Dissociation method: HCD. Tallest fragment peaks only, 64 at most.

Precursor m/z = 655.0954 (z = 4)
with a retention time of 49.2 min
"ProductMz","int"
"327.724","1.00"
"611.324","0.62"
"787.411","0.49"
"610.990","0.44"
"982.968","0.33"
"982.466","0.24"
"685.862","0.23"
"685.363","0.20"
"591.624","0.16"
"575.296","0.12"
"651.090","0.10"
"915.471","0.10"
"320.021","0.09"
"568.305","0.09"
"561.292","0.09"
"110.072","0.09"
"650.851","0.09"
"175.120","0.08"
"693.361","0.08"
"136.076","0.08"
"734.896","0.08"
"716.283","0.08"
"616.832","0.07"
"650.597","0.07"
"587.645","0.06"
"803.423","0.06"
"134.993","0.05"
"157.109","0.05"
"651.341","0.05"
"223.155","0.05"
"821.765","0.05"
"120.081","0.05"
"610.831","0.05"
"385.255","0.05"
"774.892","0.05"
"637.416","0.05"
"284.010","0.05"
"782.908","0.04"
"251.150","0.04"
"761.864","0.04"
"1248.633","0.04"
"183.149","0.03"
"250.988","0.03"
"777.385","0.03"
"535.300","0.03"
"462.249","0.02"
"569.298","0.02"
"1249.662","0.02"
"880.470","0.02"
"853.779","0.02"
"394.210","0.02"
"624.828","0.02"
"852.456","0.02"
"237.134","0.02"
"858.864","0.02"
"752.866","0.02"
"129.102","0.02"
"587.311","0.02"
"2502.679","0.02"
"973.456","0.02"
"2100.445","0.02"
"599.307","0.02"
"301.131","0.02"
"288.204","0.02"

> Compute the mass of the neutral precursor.
With 1.00728 as the proton mass, (m/z − 1.00728) × 4 = 2616.352 Da.

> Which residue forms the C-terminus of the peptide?
The residue is arginine (R).

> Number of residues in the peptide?
23 residues.

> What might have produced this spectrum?
RPLAFSDAGPHVHYGWGDPIRLR [almost certain, 99%]

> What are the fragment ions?
m/z 327.724: y5^2+
m/z 611.324: y16^3+ M+1
m/z 787.411: b7
m/z 610.990: y16^3+
m/z 982.968: b18^2+ M+1
m/z 982.466: b18^2+
m/z 685.862: y11^2+ M+1
m/z 685.363: y11^2+
m/z 575.296: b11^2+
m/z 915.471: b9
m/z 568.305: y14^3+
m/z 110.072: immonium H
m/z 650.851: precursor-H2O^4+ M+1
m/z 175.120: y1
m/z 693.361: b13^2+
m/z 136.076: immonium Y
m/z 734.896: y12^2+
m/z 616.832: y10^2+
m/z 650.597: precursor-H2O^4+
m/z 803.423: y13^2+
m/z 157.109: y1-H2O
m/z 120.081: immonium F
m/z 774.892: b14^2+
m/z 637.416: y5-NH3
m/z 777.385: b21^3+
m/z 535.300: y9^2+
m/z 880.470: y15^2+
m/z 394.210: b7^2+
m/z 624.828: b12^2+
m/z 237.134: b2-NH3
m/z 587.311: y15^3+
m/z 973.456: b18-H2O^2+
m/z 301.131: int HY
m/z 288.204: y2